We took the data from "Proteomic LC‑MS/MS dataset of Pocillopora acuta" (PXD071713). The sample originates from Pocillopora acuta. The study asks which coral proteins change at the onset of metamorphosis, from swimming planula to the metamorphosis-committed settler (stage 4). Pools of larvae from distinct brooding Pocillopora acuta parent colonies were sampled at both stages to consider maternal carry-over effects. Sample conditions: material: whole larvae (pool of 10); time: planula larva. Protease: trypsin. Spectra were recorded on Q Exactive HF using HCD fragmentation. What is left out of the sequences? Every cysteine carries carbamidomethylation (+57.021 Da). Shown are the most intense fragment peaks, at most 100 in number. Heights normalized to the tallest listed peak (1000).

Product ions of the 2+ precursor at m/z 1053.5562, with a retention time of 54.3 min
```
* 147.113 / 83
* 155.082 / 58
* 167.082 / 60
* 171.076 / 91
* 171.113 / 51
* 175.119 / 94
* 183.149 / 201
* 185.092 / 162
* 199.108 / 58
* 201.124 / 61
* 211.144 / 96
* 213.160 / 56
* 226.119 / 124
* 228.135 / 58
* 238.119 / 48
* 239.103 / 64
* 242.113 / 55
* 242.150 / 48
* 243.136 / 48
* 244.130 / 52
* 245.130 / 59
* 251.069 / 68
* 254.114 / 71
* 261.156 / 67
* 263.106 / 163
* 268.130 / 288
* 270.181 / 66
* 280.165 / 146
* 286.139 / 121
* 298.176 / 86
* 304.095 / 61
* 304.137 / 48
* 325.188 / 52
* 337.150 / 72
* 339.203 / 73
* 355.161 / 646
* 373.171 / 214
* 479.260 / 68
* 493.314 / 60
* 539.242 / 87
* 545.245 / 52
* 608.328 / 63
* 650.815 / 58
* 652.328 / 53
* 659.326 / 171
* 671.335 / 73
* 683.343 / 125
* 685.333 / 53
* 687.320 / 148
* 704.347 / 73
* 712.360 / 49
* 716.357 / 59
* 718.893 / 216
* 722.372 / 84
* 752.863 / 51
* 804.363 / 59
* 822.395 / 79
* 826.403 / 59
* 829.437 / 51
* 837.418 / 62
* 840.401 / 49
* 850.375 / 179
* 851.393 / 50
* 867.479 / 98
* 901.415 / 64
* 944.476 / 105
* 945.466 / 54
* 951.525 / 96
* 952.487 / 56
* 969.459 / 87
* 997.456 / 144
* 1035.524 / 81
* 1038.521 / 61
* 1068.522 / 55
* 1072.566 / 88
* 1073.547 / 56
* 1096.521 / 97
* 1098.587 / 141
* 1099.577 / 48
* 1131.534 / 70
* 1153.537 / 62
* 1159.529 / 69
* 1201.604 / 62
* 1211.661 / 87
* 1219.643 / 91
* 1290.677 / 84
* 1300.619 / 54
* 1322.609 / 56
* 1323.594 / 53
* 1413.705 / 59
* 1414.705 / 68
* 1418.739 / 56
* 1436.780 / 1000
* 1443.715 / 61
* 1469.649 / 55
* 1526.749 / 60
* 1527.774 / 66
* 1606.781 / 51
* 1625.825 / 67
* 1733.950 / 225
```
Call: (ac)-AATSPSIPQLFTELDKFAK
Match confidence: 0.99
Formula: C97H152N22O30
Theoretical neutral mass: 2105.1045 Da
Share of listed intensity explained: 41%
Cleavages seen: 8 of 18
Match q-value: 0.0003
What each peak is:
1436.78 y12+
355.16 b4-H2O+
268.13 b3-H2O+
1733.95 y15+
718.89 y12++
373.17 b4+
185.09 b2+
280.17 internal PSI-H2O
1098.59 y9+
286.14 b3+
867.48 y15++
1211.66 y10+
539.24 b6-H2O+
298.18 internal PSI
147.11 y1+
339.20 internal IPQ
201.12 y2-NH3+
493.31 y4+
167.08 b2-H2O+
716.36 internal PQLFTE
652.33 b7-H2O+